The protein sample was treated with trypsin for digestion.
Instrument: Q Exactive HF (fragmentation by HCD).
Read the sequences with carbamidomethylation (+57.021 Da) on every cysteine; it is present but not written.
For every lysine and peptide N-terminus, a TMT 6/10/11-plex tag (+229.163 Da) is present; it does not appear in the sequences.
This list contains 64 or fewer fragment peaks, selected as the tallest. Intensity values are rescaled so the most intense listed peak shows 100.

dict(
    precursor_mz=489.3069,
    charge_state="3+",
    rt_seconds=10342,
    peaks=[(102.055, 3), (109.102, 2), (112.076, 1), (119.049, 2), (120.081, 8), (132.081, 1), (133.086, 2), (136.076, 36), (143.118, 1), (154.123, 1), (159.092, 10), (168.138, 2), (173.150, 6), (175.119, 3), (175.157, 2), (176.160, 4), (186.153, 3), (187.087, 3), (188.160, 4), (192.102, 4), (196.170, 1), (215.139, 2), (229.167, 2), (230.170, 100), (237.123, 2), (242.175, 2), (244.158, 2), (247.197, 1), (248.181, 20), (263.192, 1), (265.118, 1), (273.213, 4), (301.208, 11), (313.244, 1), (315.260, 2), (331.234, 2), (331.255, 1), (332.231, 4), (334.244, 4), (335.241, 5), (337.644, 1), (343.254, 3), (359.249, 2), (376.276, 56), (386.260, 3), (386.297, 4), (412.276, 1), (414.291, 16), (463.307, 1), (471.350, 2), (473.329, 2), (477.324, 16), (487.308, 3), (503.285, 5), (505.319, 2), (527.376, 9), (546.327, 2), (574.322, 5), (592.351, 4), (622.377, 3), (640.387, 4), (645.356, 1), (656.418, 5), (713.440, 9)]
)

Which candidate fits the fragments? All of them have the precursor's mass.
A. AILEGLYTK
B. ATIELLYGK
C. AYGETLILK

Candidate A, AILEGLYTK.

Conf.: almost certain
Peaks accounted for: cleaved tag (230.170); y1 (376.276); immonium Y (136.076); y2 (477.324); b2 (414.291); b1 (301.208); b3 (527.376); b5 (713.440); b4 (656.418); y3 (640.387); a2 (386.297); a1 (273.213); immonium E (102.055); y3-H2O (622.377); int YT-CO (237.123); y1-NH3 (359.249); int YT (265.118)